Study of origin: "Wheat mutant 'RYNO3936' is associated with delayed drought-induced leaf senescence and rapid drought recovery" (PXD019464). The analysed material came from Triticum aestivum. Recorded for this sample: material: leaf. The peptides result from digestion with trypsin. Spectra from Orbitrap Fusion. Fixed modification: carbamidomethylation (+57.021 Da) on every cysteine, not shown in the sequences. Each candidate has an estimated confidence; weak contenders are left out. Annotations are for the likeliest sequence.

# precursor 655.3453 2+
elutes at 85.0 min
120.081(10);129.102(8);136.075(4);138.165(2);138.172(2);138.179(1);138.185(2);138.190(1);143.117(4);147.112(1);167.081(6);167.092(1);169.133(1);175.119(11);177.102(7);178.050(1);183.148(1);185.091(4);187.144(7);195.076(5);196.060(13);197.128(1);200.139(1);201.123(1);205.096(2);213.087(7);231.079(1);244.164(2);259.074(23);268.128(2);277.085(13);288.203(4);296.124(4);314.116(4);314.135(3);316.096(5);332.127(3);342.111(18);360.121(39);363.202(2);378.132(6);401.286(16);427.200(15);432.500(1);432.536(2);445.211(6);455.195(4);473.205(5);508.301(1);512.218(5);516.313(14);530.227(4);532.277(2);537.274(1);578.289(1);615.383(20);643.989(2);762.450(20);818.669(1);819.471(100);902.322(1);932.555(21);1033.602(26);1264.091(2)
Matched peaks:
* 819.471 = y7
* 360.121 = b3-H2O
* 1033.602 = y9
* 259.074 = b2-H2O
* 932.555 = y8
* 615.383 = y5
* 762.450 = y6
* 401.286 = y3
* 516.313 = y4
* 277.085 = b2
* 175.119 = y1
* 120.081 = immonium F
* 177.102 = GF-CO internal
* 213.087 = b2-CH4SO
* 378.132 = b3
* 473.205 = b4-H2O
* 288.203 = y2
* 530.227 = b5-H2O
* 314.135 = b3-CH4SO
* 205.096 = GF internal
* 508.301 = y9-H2O^2
Leading candidate: EM[Oxidation]TLGFVDLLR, high
PTMs: oxidation on M2
Theoretical neutral mass: 1308.6748 Da
Precursor mass error: +1.0 ppm
Matched intensity: 70%
Bonds covered: 9 of 10
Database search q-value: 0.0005
Observed mass: 1308.676 Da